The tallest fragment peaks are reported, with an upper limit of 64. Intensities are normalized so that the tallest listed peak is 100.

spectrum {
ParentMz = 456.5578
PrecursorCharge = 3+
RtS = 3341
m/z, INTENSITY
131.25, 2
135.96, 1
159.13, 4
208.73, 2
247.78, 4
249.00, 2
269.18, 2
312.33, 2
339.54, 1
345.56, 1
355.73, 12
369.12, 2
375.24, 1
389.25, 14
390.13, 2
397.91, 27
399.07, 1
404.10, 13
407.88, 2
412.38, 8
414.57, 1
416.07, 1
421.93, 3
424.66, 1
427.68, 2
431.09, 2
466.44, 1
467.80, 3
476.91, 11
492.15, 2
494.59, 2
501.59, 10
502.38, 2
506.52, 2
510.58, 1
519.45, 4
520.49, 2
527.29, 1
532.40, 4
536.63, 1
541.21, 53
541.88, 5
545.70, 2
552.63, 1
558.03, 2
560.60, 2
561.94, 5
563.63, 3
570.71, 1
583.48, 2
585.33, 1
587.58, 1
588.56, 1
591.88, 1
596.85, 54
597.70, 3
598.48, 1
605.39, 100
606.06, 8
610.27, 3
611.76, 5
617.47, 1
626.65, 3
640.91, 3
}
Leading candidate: SAQEEISEYRR
P(correct): 0.99
Precursor mass error: +2.8 ppm | Backbone bonds with an ion: 7 of 10 | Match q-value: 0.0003 | Taxon: Bos taurus | Precursor neutral mass: 1366.652 Da
Fragment assignments: 159.13 b2 | 355.73 y5++ | 404.10 y9+++ | 412.38 y6++ | 476.91 y7++ | 519.45 b9++ | 541.21 y8++ | 605.39 y9++ | 640.91 y10++

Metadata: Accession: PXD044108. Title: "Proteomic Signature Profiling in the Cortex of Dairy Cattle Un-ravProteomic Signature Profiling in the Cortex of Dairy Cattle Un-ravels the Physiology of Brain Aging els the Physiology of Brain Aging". The sample originates from Bos taurus. Sample conditions: material: brain cortex; health: healthy; treatment: adult (7-12 years). enzyme=trypsin. Measured on LTQ Orbitrap (CID). Expect fragment mass errors of up to 0.5 m/z.